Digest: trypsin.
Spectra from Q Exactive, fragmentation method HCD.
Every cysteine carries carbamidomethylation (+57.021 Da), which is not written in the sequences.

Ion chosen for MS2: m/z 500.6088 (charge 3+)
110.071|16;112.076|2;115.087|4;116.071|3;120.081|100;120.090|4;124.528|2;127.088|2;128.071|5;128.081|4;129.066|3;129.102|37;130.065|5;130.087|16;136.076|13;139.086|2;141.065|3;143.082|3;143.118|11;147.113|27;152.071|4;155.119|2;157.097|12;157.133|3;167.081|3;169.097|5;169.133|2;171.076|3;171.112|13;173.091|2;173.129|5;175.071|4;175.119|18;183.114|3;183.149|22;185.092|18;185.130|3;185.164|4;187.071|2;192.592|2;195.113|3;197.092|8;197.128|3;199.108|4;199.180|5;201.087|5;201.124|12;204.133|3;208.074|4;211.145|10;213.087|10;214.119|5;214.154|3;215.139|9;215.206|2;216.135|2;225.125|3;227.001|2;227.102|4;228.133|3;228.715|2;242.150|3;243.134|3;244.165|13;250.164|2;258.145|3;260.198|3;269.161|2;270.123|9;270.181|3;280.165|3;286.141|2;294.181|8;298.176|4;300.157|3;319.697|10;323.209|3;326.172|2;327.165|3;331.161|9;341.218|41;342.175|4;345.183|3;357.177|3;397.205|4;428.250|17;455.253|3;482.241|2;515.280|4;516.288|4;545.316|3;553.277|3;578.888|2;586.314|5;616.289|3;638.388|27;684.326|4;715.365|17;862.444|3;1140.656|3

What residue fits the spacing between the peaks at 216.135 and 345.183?
The interval measures 129.048 and matches glutamate (E), residue mass 129.043.

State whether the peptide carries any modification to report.
No, none to report.

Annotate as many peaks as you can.
| m/z | ion |
|---|---|
| 147.113 | y1+ |
| 244.165 | y2+ |
| 341.218 | y3+ |
| 171.112 | y3++ |
| 428.250 | y4+ |
| 638.388 | y6+ |
| 319.697 | y6++ |
| 216.135 | b2+ |
| 345.183 | b3+ |
| 173.091 | b3++ |
| 515.280 | b5+ |
| 258.145 | b5++ |
| 586.314 | b6+ |
| 715.365 | b7+ |
| 862.444 | b8+ |
| 129.102 | y1-H2O+ |
| 130.087 | y1-NH3+ |
| 323.209 | y3-H2O+ |
| 199.108 | b2-NH3+ |
| 327.165 | b3-H2O+ |
| 157.097 | internal SP-CO |
| 167.081 | internal SP-H2O |
| 173.129 | internal LS-CO |
| 183.114 | internal LS-H2O |
| 183.149 | internal PL-CO |
| 185.092 | internal SP |
| 195.113 | internal PP |
| 201.087 | internal EA |
| 201.124 | internal LS |
| 211.145 | internal PL |
| 242.150 | internal AVA |
| 280.165 | internal PLS-H2O |
| 298.176 | internal PLS |
| 300.157 | internal EAV |
| 120.081 | imm. F |

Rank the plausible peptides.
* SKEAVAEFPLSPPK 0.99

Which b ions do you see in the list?
b2, b3, b5, b6, b7 and b8.

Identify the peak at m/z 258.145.
m/z 258.145 = b5++; the first 5 residues (SKEAV), charge 2+.

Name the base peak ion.
Identity of m/z 120.081: imm. F - the immonium ion of phenylalanine.